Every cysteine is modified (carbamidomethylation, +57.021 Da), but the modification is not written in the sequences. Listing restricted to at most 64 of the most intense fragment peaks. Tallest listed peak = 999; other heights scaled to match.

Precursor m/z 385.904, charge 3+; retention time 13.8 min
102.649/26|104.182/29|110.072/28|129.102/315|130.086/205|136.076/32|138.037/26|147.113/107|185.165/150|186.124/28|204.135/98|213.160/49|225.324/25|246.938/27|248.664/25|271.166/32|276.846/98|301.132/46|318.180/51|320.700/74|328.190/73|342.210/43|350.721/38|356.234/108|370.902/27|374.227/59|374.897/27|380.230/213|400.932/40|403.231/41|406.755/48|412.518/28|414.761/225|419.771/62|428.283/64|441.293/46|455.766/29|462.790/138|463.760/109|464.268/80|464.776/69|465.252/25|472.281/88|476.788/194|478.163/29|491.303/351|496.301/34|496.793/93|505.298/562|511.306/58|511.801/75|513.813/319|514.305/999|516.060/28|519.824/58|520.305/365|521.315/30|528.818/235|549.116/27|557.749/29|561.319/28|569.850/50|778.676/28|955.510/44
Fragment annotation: {"147.11": "y1 +K", "204.14": "y2 +G", "318.18": "y3 +N", "414.76": "y7(2+)", "276.85": "y7(3+)", "472.28": "y8(2+) +D", "528.82": "y9(2+) +L", "213.16": "b2 +VL", "328.19": "b3 +D", "320.70": "b5(2+) +RR", "419.77": "b7(2+) +VV", "476.79": "b8(2+) +N", "505.30": "b9(2+) +G", "129.10": "y1-18", "130.09": "y1-17", "186.12": "y2-18", "463.76": "y8-17(2+)", "520.31": "y9-17(2+)", "496.30": "b9-18(2+)", "496.79": "b9-17(2+)", "185.17": "a2", "380.23": "p-17(3+)"}
Candidate: VLDRRVVNGK
Confidence in the match: 99%
Modified residues: none
Molecular formula: C49H90N18O14
Share of listed intensity explained: 51%
Bond coverage: 7 of 9
From protein: Chromobox protein homolog 3 (CBX3, Q13185)
Protein positions: 35-44
Species: Homo sapiens

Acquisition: Species of origin: Homo sapiens. The peptides come from proteins digested with trypsin. How were the ions fragmented? By HCD.